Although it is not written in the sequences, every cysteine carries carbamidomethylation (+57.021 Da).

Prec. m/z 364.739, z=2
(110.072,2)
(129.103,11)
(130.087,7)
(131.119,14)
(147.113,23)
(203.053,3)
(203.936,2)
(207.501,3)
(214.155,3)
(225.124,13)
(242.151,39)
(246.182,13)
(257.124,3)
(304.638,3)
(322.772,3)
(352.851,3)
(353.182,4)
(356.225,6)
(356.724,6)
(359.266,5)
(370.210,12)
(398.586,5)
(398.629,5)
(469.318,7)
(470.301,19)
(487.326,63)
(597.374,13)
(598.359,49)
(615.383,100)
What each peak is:
y1+ 147.11
y2+ 246.18
y3+ 359.27
y4+ 487.33
y5+ 615.38
b2+ 242.15
b3+ 370.21
y1-H2O+ 129.10
y1-NH3+ 130.09
y4-H2O+ 469.32
y4-NH3+ 470.30
y5-NH3+ 598.36
b2-NH3+ 225.12
b3-NH3+ 353.18
a2+ 214.16
precursor-NH3++ 356.23
int. QQ 257.12
First choice: IQQLVK (confidence 99%)
Modified residues: none
Chemical formula: C33H61N9O9
Bonds covered: 5 of 5
Residues the ladder does not order: none

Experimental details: The biological source of the sample is Homo sapiens. Fragmentation was carried out by HCD.